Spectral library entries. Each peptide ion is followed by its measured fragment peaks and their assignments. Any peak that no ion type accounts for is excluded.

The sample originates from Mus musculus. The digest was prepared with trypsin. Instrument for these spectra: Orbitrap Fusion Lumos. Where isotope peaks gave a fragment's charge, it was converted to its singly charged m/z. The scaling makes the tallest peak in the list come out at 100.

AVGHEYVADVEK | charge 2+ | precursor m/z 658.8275
110.07	3	imm. H
129.10	5	y1-18
130.09	3	y1-17
136.08	2	imm. Y
143.12	9	a2
147.11	11	y1
167.09	2	GH-28 internal
171.11	3	b2
195.09	6	GH internal
258.14	6	y2-18
267.11	1	HE internal
276.15	11	y2
324.13	1	GHE internal
337.20	8	a4
365.19	11	b4
375.22	13	y3
466.24	1	a5
490.25	2	y4
494.23	9	b5
564.77	2	y10-18(2+)
756.36	9	b7
823.42	31	y7
827.40	4	b8
942.43	22	b9
952.46	37	y8
1041.49	19	b10
1089.52	35	y9
1146.54	100	y10
1170.54	10	b11
1245.61	16	y11
Conf.: 99%